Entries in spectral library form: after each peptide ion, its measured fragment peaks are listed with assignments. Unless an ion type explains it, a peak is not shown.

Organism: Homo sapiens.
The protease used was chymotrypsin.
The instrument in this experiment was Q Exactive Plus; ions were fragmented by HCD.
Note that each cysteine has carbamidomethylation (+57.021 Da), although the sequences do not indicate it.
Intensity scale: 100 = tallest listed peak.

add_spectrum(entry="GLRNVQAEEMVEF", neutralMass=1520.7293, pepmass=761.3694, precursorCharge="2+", data=[(101.07,5,"Imm-Q"),(102.06,16,"Imm-E"),(104.05,31,"Imm-M"),(120.08,21,"Imm-F"),(166.09,31,"y1"),(173.09,4,"internal AE-CO"),(201.09,13,"internal AE"),(201.12,13,"internal VE-CO"),(229.12,30,"internal VE"),(259.09,4,"internal EE"),(261.09,5,"internal EM"),(277.12,100,"y2-H2O"),(295.13,14,"y2"),(330.13,12,"internal AEE"),(342.15,4,"internal EMV-H2O"),(360.16,7,"internal EMV"),(370.21,4,"b7++"),(390.13,5,"internal EEM"),(434.74,15,"b8++"),(441.25,4,"b4"),(490.25,5,"b9-H2O++"),(490.74,10,"b9-NH3++"),(499.26,54,"b9++"),(540.33,9,"b5"),(555.77,4,"b10-H2O++"),(556.27,6,"b10-H2O++ isotope"),(564.78,18,"b10++"),(668.38,32,"b6"),(739.42,16,"b7"),(868.46,26,"b8"),(969.51,7,"a9"),(979.49,6,"b9-H2O"),(980.48,5,"b9-NH3"),(997.50,81,"b9"),(1100.55,12,"a10"),(1128.54,80,"b10"),(1199.62,35,"a11"),(1227.61,50,"b11"),(1356.65,7,"b12")])
Confidence in the match: 99%

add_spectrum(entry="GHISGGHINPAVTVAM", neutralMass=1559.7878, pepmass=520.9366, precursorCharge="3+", data=[(104.05,26,"Imm-M"),(110.07,15,"Imm-H"),(141.10,3,"internal PA-CO"),(143.12,16,"internal AV-CO"),(150.06,100,"y1"),(167.09,7,"a2"),(169.10,9,"internal PA"),(171.11,8,"internal AV"),(173.13,6,"internal IS-CO"),(183.11,4,"internal IS-H2O"),(195.09,51,"b2"),(201.12,7,"internal IS"),(212.10,3,"internal NP"),(221.09,47,"y2"),(268.16,5,"internal PAV"),(308.17,23,"b3"),(323.66,4,"b7++"),(437.22,48,"b9++"),(452.23,4,"b5"),(485.75,25,"b10++"),(512.75,4,"b11-NH3++"),(570.80,29,"b12++"),(612.32,67,"b13-H2O++"),(621.32,17,"b13++"),(646.30,7,"b7"),(759.39,9,"b8"),(873.43,28,"b9"),(1041.52,7,"b11"),(1223.62,4,"b13-H2O")])
Confidence in the match: 99%

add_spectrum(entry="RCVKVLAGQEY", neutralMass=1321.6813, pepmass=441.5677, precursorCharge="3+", data=[(101.07,11,"Imm-Q"),(102.06,20,"Imm-E"),(129.07,8,"internal AG"),(136.08,100,"Imm-Y"),(157.13,9,"internal LA-CO"),(182.08,89,"y1"),(185.13,8,"internal LA"),(185.16,8,"internal VL-CO"),(186.09,10,"internal GQ"),(213.16,7,"internal VL"),(257.12,6,"internal AGQ"),(293.11,30,"y2-H2O"),(313.18,9,"b5-H2O++"),(322.19,5,"b5++"),(378.73,7,"b6++"),(388.21,6,"a3"),(414.25,5,"b7++"),(416.21,18,"b3"),(433.75,10,"b8-H2O++"),(434.25,4,"b8-NH3++"),(497.78,4,"b9-H2O++"),(498.28,9,"b9-NH3++"),(506.79,15,"b9++"),(544.30,10,"b4"),(562.31,4,"b10-H2O++"),(562.80,6,"b10-NH3++"),(571.31,9,"b10++"),(643.37,8,"b5"),(756.45,6,"b6"),(827.49,5,"b7")])
Confidence in the match: 99%

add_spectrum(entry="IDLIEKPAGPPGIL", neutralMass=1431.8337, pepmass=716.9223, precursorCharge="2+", data=[(132.10,12,"y1"),(201.12,38,"a2"),(227.17,19,"y2-H2O"),(229.12,78,"b2"),(245.19,11,"y2"),(268.16,11,"internal PGI"),(314.21,11,"a3"),(342.20,100,"b3"),(399.26,19,"y4"),(426.24,18,"internal EKPA"),(471.25,17,"internal DLIE"),(477.24,10,"internal PAGPPG"),(480.78,11,"y10-H2O++"),(496.31,50,"y5"),(553.33,13,"y6"),(721.42,46,"y8"),(849.52,28,"y9"),(937.53,21,"b9"),(960.55,30,"y10-H2O"),(978.56,53,"y10"),(1091.64,31,"y11"),(1188.67,29,"b12")])
Confidence in the match: 99%